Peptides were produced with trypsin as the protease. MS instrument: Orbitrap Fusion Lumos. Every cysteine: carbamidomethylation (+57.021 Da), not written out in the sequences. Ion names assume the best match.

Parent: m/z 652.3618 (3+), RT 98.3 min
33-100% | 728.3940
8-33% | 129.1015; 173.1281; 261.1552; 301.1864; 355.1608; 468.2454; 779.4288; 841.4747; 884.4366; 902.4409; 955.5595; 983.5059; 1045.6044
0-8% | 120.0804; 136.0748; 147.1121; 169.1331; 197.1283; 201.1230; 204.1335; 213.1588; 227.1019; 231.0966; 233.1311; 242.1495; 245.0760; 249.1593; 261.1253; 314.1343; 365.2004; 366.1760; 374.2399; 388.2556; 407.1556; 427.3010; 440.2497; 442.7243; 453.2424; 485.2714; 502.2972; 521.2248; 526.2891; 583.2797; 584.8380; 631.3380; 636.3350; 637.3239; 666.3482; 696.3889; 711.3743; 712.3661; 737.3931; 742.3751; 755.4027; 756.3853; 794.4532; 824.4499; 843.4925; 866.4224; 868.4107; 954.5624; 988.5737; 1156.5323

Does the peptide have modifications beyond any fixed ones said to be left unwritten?
No modifications to list.

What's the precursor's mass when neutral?
It comes to 1954.064 Da, via (m/z − 1.00728) × 3.

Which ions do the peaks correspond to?
| m/z | ion |
|---|---|
| 147.1121 | y1 +K |
| 261.1552 | y2 +N |
| 374.2399 | y3 +I |
| 502.2972 | y4 +Q |
| 631.3380 | y5 +E |
| 728.3940 | y6 +P |
| 841.4747 | y7 +L |
| 954.5624 | y8 +L |
| 242.1495 | b2 +QL |
| 902.4409 | b8 |
| 129.1015 | y1-H2O |
| 485.2714 | y4-NH3 |
| 711.3743 | y6-NH3 |
| 824.4499 | y7-NH3 |
| 526.2891 | b5-NH3 |
| 755.4027 | b7-H2O |
| 756.3853 | b7-NH3 |
| 884.4366 | b8-H2O |
| 983.5059 | b9-H2O |
| 301.1864 | a3 |
| 173.1281 | int. LS-CO |
| 201.1230 | int. LS |
| 213.1588 | int. VL |
| 227.1019 | int. PE |
| 231.0966 | int. TE |
| 355.1608 | int. PEQ |
| 468.2454 | int. LPEQ |

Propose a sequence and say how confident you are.
QLSITETEVLLPEQINK
Confidence in the match: confident

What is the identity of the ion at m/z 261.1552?
The peak at m/z 261.1552 is y2: the last 2 residues (NK), charge 1+.

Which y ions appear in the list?
y1, y2, y3, y4, y5, y6, y7 and y8.

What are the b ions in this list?
b2 and b8.

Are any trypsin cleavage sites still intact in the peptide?
None.